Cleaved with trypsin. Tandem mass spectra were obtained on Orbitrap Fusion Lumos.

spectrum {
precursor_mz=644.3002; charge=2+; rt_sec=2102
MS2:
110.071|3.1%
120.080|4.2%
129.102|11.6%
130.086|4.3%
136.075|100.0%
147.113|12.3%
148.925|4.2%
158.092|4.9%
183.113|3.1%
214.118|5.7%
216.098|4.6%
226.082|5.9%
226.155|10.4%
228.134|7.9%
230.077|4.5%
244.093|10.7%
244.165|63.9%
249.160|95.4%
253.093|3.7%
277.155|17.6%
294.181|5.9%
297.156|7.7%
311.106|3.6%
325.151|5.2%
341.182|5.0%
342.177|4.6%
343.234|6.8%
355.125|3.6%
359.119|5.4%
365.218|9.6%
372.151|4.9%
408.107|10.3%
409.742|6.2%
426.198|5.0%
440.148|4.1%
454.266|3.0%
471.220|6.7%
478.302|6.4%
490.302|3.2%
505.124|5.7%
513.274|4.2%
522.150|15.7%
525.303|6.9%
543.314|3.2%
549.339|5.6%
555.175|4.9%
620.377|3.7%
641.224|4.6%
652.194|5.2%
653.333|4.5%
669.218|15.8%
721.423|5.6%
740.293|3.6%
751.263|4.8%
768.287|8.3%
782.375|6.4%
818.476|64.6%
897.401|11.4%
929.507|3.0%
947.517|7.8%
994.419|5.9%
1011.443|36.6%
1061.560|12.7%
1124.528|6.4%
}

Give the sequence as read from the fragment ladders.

A neutral mass of 1286.586 Da follows from the precursor at m/z 644.3002 with charge 2+.

Series: y; read from: C-terminus; start: water plus a proton (19.018):
y1 147.113: +128.095 = K
y2 244.165: +97.052 = P
y3 343.234: +99.069 = V
y4 490.302: +147.068 = F
y5 653.333: +163.031 = M(+31.99)
y6 782.375: +129.042 = E
y7 897.401: +115.026 = D
y8 1011.443: +114.042 = N
y9 1124.528: +113.085 = L/I
From: last y ion; to: whole peptide (MH+); difference: 163.07 = Y

The spectrum is assigned to YLNDEM[+31.9898]FVPK, calculated mass 1286.585 Da. The masses do not tell L from I, so that choice is not read from the ladders.

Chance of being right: 0.90
Explained peaks: immonium Y 136.075; a2+ 249.160; y2+ 244.165; y8+ 1011.443; b2+ 277.155; internal NDEM[+31.9898] 522.150; y1+ 147.113; y1-H2O+ 129.102; y7+ 897.401; y2-H2O+ 226.155; internal DEM[+31.9898] 408.107; internal LN 228.134; y3+ 343.234; y9+ 1124.528; y6+ 782.375; y8-NH3+ 994.419; internal NDE 359.119; internal DEM[+31.9898]F 555.175; y5+ 653.333; internal ND 230.077; y1-NH3+ 130.086; immonium F 120.080; internal EM[+31.9898]F 440.148; internal M[+31.9898]F 311.106; y4+ 490.302